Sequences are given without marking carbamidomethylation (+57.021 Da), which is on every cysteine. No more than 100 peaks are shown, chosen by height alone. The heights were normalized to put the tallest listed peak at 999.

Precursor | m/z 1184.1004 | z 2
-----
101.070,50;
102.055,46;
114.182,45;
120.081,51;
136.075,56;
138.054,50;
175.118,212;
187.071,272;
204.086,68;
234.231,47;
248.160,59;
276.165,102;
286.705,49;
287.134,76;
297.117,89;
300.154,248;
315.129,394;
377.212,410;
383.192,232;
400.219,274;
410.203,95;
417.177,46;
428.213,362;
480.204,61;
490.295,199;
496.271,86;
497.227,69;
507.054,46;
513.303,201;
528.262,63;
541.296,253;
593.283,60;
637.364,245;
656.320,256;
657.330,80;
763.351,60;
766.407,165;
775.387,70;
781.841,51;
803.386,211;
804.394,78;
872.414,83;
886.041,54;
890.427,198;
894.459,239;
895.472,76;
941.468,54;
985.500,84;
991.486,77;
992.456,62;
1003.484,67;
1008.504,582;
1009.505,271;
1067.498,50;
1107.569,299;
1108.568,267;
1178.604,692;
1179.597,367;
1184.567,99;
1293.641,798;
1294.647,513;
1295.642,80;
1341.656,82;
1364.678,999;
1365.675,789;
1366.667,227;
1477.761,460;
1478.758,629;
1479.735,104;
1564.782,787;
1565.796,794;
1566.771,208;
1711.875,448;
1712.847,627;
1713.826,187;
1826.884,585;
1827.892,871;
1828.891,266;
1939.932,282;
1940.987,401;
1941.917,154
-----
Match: GAGELLDFSLADAVNQEFLTTR
Confidence: very high
Explained intensity: 81%
Cleavages seen: 18 of 21
Protein's organism: Homo sapiens
Order not fixed by the main ion series: G1-E4
Peak annotations: [(1364.678, "y12+"), (1827.892, "y16+ 13C"), (1293.641, "y11+"), (1565.796, "y14+ 13C"), (1365.675, "y12+ 13C"), (1564.782, "y14+"), (1178.604, "y10+"), (1478.758, "y13+ 13C"), (1826.884, "y16+"), (1008.504, "y8+"), (1294.647, "y11+ 13C"), (1477.761, "y13+"), (1711.875, "y15+"), (377.212, "y3+"), (315.129, "b4+"), (1179.597, "y10+ 13C"), (428.213, "b5+"), (1107.569, "y9+"), (400.219, "a5+"), (187.071, "int. GE"), (1009.505, "y8+ 13C"), (1108.568, "y9+ 13C"), (1828.891, "y16+ 13C2"), (656.320, "b7+"), (541.296, "b6+"), (300.154, "int. GEL"), (637.364, "y5+"), (894.459, "y7+"), (1366.667, "y12+ 13C2"), (175.118, "y1+"), (803.386, "b8+"), (513.303, "a6+"), (490.295, "y4+"), (890.427, "b9+"), (766.407, "y6+"), (276.165, "y2+"), (410.203, "b5-H2O+"), (297.117, "b4-H2O+"), (985.500, "b10-H2O+"), (872.414, "b9-H2O+"), (1341.656, "b14-H2O+"), (657.330, "b7+ 13C"), (1295.642, "y11+ 13C2"), (804.394, "b8+ 13C"), (991.486, "y8-NH3+"), (287.134, "a4+"), (120.081, "immonium F"), (101.070, "a2+"), (102.055, "immonium E")]

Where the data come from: Species: Homo sapiens. Recorded for this sample: fraction: 01. MS2 fragmentation method: HCD.